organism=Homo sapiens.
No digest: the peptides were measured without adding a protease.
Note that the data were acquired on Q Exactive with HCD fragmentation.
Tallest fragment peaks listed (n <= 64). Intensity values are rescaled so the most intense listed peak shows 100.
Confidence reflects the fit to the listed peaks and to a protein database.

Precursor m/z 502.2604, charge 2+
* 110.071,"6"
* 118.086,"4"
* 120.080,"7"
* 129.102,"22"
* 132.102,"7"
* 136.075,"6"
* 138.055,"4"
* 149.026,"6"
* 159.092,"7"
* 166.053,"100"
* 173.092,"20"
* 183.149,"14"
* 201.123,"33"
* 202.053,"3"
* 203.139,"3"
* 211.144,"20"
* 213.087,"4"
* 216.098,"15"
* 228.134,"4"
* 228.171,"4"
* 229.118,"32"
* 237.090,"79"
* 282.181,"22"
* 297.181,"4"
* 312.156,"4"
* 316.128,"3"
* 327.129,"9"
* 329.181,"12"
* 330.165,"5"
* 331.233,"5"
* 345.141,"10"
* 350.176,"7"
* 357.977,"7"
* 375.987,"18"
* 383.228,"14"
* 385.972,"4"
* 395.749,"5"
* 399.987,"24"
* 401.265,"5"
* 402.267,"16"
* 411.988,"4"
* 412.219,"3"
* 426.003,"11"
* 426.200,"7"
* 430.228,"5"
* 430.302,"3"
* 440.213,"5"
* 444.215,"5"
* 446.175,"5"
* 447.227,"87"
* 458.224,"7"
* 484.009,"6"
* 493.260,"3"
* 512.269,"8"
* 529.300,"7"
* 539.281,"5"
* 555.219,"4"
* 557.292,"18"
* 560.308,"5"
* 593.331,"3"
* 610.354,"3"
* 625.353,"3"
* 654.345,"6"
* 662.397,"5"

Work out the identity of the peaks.
y1 +M(+15.99) = 166.053, y2 +A = 237.090, y3 +L = 350.176, y4 +P = 447.227, y5 +L = 560.308, b2 +VE = 229.118, b3 +T = 330.165, b5 +NL = 557.292, b6 +P = 654.345, y2-64 = 173.092, y4-64 = 383.228, y6-64 = 610.354, b3-18 = 312.156, b4-18 = 426.200, b5-18 = 539.281, a2 = 201.123, a5 = 529.300, internal LP-28 = 183.149, internal LP = 211.144, internal TN = 216.098, internal NL = 228.134, internal PLA = 282.181, internal ETN-18 = 327.129, internal TNL = 329.181, internal ETN = 345.141, internal ETNL = 458.224

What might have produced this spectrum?
VETNLPLAM(+15.99)
Reliability: very high, 99%

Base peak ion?
The peak at m/z 166.053 belongs to y1, i.e. the last residue (M), charge 1+.

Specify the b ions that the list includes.
b2, b3, b5 and b6.

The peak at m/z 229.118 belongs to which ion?
The peak at m/z 229.118 is assigned to b2, which represents the first 2 residues (VE), charge 1+.